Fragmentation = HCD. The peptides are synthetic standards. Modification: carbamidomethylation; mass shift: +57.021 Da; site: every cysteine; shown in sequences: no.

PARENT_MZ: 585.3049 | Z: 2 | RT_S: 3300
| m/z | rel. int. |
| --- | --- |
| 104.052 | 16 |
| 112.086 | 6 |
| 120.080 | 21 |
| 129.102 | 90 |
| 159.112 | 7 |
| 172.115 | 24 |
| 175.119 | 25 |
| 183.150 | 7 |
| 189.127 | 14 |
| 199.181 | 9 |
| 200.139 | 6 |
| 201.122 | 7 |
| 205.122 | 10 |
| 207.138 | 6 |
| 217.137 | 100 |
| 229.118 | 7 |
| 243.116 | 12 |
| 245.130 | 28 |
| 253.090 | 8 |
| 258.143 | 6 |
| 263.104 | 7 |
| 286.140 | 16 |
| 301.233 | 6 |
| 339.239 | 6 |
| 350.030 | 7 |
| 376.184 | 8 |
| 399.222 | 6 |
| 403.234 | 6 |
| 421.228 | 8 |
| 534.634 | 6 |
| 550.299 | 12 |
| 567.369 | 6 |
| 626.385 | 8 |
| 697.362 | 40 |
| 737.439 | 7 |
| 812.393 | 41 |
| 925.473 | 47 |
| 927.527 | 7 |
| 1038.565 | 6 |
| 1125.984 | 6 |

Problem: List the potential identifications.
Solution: MLIDFFVER (near certain, 99%)

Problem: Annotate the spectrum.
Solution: M immonium (104.052); R-NH3 immonium (112.086); F immonium (120.080); y1 (175.119); int ID-CO (201.122); a2 (217.137); int ID (229.118); b2 (245.130); int DF (263.104); int IDF (376.184); y3 (403.234); y4 (550.299); y5 (697.362); y6 (812.393); y7 (925.473); y8 (1038.565)

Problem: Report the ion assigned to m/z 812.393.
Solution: You are looking at y6 at m/z 812.393, which corresponds to the last 6 residues (DFFVER), charge 1+.